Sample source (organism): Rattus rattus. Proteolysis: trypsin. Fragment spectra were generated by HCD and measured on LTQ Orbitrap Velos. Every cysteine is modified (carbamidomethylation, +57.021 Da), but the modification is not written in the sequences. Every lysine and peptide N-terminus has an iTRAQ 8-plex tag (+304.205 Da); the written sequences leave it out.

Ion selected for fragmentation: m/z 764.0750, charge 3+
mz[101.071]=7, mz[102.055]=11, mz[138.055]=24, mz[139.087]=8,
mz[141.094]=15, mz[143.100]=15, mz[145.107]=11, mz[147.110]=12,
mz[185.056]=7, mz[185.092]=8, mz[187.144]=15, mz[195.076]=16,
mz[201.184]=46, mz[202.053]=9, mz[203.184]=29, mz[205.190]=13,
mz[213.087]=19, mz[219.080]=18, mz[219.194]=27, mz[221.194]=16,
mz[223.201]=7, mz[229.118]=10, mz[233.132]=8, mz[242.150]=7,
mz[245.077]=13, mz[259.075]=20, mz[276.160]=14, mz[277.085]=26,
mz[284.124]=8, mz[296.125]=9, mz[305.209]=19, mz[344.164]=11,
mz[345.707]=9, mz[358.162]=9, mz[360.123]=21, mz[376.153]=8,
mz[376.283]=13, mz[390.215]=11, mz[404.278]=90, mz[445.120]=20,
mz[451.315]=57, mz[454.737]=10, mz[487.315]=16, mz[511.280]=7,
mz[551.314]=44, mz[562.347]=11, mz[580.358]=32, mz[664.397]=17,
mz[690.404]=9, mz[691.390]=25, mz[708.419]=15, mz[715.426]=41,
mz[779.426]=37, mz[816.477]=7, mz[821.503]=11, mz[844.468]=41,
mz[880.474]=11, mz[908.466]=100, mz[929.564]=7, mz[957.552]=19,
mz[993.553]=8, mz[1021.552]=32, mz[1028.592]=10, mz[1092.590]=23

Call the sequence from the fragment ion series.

The neutral mass calculated from the precursor m/z 764.0750 and charge 3+ is 2289.203 Da.

y ions read from the C-terminal end; the starting point is water plus a proton (19.018):
y1 451.315: +432.297 = K(+304.21)
y2 580.358: +129.043 = E
y3 708.419: +128.061 = Q
y4 821.503: +113.084 = L/I
MH+ - last y ion: 1468.71 = unidentified residues

b-ion ladder, read starting at the N-terminus, from a single proton (1.007):
b1 404.278: +403.271 = V with the terminal +304.21
b2 551.314: +147.036 = M(+15.99)
b3 664.397: +113.083 = L/I
b4 779.426: +115.029 = D
b5 908.466: +129.040 = E
b6 1021.552: +113.086 = L/I
b7 1092.590: +71.038 = A

The complement of y 821.503 lies 377.12 from b 1092.590: unidentified residues

Together the steps give VM[Oxidation]LDELA[377.12 Da]LQEK, with each open stretch written as its mass. L is written for L/I.

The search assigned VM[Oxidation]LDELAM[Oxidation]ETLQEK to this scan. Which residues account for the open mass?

377.12 = M[Oxidation]ET (calculated 377.126)
Peptide mass: 2289.206 Da (calculated).

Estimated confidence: high
Labelled peaks:
Imm-Q	101.071
Imm-E	102.055
int AM[Oxidation]	219.080
int LD	229.118
int LQ	242.150
int DE	245.077
int M[Oxidation]E-H2O	259.075
int M[Oxidation]E	277.085
tag ion	305.209
y3-H2O^2+	345.707
int LDE	358.162
int M[Oxidation]LD	376.153
a1	376.283
b1	404.278
y1	451.315
b2-CH4SO	487.315
b2	551.314
y2-H2O	562.347
y2	580.358
b3	664.397
y3-H2O	690.404
y3-NH3	691.390
y3	708.419
b4-CH4SO	715.426
b4	779.426
y4	821.503
b5-CH4SO	844.468
a5	880.474
b5	908.466
b6-CH4SO	957.552
a6	993.553
b6	1021.552
b7-CH4SO	1028.592
b7	1092.590